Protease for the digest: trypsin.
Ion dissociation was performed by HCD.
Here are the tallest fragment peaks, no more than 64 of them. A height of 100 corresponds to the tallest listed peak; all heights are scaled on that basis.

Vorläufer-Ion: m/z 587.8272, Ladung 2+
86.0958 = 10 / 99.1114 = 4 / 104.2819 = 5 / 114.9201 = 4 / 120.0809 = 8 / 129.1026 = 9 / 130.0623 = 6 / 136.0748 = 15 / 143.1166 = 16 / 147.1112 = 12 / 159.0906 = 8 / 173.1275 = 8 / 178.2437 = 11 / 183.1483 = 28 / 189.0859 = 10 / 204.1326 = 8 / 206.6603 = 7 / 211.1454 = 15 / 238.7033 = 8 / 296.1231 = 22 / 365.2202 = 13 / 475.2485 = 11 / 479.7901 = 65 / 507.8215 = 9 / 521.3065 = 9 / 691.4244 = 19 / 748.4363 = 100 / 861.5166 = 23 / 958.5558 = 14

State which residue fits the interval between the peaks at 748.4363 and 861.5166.
Peak-to-peak difference 113.0803; matches leucine or isoleucine (L/I), residue mass 113.0841.

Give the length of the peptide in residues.
12 residues in total.

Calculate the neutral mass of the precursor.
First m/z − 1.00728, then × 2: 1173.640 Da.

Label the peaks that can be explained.
86.0958 immonium L/I, 120.0809 immonium F, 129.1026 y1-H2O+, 147.1112 y1+, 183.1483 int PL-CO, 189.0859 a2+, 211.1454 int PL, 296.1231 b3-H2O+, 365.2202 y3+, 479.7901 y10++, 521.3065 y5+, 691.4244 y7+, 748.4363 y8+, 861.5166 y9+, 958.5558 y10+

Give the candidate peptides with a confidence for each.
ESPLGGLGVFAK (very high)

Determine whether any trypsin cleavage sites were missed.
It has none.

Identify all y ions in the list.
y1, y3, y5, y7, y8, y9 and y10.

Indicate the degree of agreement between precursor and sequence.
Theory gives m/z 587.8270; the error is then +0.4 ppm.